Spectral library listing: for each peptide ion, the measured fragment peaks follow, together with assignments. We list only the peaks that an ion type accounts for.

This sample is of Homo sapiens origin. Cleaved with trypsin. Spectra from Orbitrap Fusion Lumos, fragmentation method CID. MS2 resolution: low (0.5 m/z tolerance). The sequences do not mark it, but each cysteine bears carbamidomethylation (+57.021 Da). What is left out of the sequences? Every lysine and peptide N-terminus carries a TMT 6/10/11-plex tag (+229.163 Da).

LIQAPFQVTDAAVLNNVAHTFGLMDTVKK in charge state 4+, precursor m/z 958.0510
376.28:91 [y1]
456.19:152 [b2]
467.42:523 [y4++]
584.31:382 [b3]
585.30:131 [b3 13C]
655.32:959 [b4]
656.30:270 [b4 13C]
733.43:109 [y2]
749.18:466 [y9++]
799.56:468 [y10++]
899.40:177 [b6]
900.49:115 [b6 13C]
933.50:117 [y4]
1010.18:490 [y14++]
1059.16:610 [y25+++]
1067.09:999 [y15++]
1116.97:122 [b19++]
1123.71:920 [y16++]
1167.27:99 [b20++]
1173.62:553 [y17++]
1208.81:239 [y18++]
1244.23:187 [y19++]
1302.07:207 [y20++]
1342.68:102 [b10]
1349.73:89 [y8]
1352.65:284 [y21++]
1448.93:306 [b25++]
1484.67:106 [b12]
1485.64:94 [b12 13C]
1583.74:107 [b13]
Estimated confidence: 0.99

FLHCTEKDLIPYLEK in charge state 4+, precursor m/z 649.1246
376.23:60 [y1]
439.79:533 [y5++]
496.33:24 [y6++]
505.28:124 [y2]
506.20:15 [y2 13C]
534.97:245 [b9+++]
572.67:999 [b10+++]
605.08:91 [b11+++]
618.29:111 [y3]
619.33:14 [y3 13C]
627.09:34 [b3]
687.75:23 [b7++]
697.10:168 [b13+++]
740.13:82 [b14+++ or y14+++]
781.31:36 [y4]
782.43:19 [y4 13C]
801.97:49 [b9++]
849.39:28 [b10-H2O++]
858.44:799 [b10++]
878.34:254 [y5]
879.29:105 [y5 13C]
Estimated confidence: 0.99